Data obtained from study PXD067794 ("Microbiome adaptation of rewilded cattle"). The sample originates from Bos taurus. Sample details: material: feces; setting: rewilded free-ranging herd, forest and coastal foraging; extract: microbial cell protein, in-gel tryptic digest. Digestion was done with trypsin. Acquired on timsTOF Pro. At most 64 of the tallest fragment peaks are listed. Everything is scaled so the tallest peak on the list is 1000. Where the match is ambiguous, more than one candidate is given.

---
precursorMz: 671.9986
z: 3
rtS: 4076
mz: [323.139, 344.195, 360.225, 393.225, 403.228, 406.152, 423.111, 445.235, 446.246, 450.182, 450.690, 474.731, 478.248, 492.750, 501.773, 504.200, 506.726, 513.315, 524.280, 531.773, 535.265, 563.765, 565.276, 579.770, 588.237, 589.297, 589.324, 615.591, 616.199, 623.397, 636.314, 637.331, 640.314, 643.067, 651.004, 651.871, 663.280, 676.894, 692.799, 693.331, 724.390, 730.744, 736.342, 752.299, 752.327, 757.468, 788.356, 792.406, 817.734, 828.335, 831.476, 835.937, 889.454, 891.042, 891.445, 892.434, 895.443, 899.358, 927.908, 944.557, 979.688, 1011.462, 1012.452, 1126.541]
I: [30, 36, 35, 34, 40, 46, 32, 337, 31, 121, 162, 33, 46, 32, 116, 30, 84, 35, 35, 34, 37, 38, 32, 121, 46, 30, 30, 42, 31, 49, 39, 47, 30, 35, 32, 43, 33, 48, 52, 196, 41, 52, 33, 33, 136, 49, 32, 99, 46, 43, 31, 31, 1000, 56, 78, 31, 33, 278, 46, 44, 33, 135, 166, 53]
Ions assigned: 565.276 = y4; 636.314 = y5 +A; 693.331 = y6 +G; 792.406 = y7 +V; 889.454 = y8 +P; 445.235 = y8 2+; 501.773 = y9 2+ +L; 752.327 = b6; 899.358 = b7 +M(ox); 1012.452 = b8 +I; 588.237 = b5-NH3
Match: LAM(diox)QEFM(ox)ILPVGAENFR
Confidence: more likely than not, 80%
Runners-up: something else - less likely, 20%
Neutral mass: 2012.974 Da